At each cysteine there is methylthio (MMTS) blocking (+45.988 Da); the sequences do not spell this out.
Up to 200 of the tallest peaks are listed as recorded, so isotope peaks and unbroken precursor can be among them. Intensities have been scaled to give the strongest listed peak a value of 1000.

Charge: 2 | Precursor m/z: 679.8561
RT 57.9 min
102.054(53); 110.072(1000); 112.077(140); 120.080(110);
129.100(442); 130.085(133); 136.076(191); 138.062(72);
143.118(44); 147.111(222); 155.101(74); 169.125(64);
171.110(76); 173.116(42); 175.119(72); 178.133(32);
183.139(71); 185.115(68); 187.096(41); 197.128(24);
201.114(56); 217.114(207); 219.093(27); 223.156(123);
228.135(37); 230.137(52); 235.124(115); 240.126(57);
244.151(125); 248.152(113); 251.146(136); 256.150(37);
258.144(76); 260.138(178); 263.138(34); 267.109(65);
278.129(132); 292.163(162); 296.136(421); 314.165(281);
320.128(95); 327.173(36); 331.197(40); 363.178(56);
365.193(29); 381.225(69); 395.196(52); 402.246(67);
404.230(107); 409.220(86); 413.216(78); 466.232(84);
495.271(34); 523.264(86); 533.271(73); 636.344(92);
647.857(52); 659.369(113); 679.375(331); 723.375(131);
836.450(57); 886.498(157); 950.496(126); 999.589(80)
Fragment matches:
147.111,y(1)
395.196,y(3)
466.232,y(4)
836.450,y(8)
950.496,y(9)
296.136,b(3)
409.220,b(4)
523.264,b(5)
636.344,b(6)
723.375,b(7)
130.085,y(1)-NH3
331.197,y(3)-CH4SO
659.369,y(7)-CH4SO
886.498,y(9)-CH4SO
278.129,b(3)-H2O
381.225,a(4)
647.857,precursor-CH4SO(2+)
258.144,int ISG
320.128,int AM(+15.99)T
365.193,int HIN
110.072,imm(H)
Shortlist:
1) GTHINISGIAM(+15.99)TK, probability 0.99
Formula: C57H99N17O19S | Calculated mass: 1357.7024 Da | Explained intensity: 43% | Cleavages seen: 8 of 12 | Neutral mass: 1357.698 Da | Order not fixed by the main ion series: G1-H3, G8-I9, M11-T12

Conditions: The specimen is from Campylobacter jejuni subsp. jejuni 81116. Recorded for this sample: strain: 81116; genome: CP000814; material: cells; extract: periplasmic proteins (osmotic shock, TCA precipitation); medium: BHI with 5% fetal bovine serum; time: 16-18 h; setting: microaerobic, 37 °C. Protein digestion was performed with trypsin. These spectra were measured on Q Exactive.